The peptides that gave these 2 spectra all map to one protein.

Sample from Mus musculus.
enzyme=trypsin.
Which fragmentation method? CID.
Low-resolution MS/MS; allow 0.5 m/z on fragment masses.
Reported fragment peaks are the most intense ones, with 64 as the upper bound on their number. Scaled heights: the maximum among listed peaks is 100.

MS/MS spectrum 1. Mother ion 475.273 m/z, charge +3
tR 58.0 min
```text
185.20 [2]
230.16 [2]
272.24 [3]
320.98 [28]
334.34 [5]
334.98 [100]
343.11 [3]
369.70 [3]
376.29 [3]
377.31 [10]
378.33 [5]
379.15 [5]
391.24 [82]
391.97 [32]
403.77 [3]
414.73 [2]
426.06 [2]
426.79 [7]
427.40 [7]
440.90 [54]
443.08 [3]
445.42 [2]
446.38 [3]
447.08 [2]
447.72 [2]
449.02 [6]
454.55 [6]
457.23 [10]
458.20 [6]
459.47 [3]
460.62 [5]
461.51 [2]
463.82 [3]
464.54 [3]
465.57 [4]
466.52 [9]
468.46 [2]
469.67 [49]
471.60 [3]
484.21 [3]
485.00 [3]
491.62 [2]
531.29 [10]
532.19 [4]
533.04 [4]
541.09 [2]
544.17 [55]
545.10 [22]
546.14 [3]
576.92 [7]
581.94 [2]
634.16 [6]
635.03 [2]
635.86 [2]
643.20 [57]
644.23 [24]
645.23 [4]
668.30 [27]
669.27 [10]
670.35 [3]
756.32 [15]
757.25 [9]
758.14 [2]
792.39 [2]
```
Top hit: [TMT6plex]-MLGHLVSNAPR
Match probability: 0.99
Interpreted peaks: y2 (272.24), b4++ (334.98), y3 (343.11), b5++ (391.24), b6++ (440.90), y4 (457.23), b7++ (484.21), b3 (531.29), y5 (544.17), y5 iso1 (545.10), b9++ (576.92), y6 (643.20), y6 iso1 (644.23), b4 (668.30), b4 iso1 (669.27), y7 (756.32), y7 iso1 (757.25)

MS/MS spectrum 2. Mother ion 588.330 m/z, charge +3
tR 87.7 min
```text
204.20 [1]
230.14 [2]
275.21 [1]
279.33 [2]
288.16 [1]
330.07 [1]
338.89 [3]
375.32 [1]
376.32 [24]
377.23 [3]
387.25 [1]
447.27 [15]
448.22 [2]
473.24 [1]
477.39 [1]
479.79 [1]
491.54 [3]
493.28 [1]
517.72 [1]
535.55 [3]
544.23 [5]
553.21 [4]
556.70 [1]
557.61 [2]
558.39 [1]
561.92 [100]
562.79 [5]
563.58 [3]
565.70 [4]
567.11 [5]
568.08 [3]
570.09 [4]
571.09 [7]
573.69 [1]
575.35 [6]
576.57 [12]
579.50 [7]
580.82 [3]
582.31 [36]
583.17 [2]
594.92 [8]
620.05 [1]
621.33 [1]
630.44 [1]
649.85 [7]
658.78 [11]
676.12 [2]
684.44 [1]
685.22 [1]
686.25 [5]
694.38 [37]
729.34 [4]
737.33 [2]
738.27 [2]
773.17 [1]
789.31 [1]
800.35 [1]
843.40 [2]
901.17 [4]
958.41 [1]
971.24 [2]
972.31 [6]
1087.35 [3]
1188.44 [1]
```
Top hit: [TMT6plex]-WTLVNDETQAK[TMT6plex]
Match probability: 0.99
Interpreted peaks: y4++ (338.89), y1 (376.32), y1 iso1 (377.23), y2 (447.27), y2 iso1 (448.22), b7++ (544.23), y3 (575.35), precursor-H2O+++ (582.31), b8++ (594.92), b9-H2O++ (649.85), b9++ (658.78), b10++ (694.38), b4 (729.34), b7 (1087.35)

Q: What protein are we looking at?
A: Serine/threonine-protein kinase mTOR (Mtor, Q9JLN9).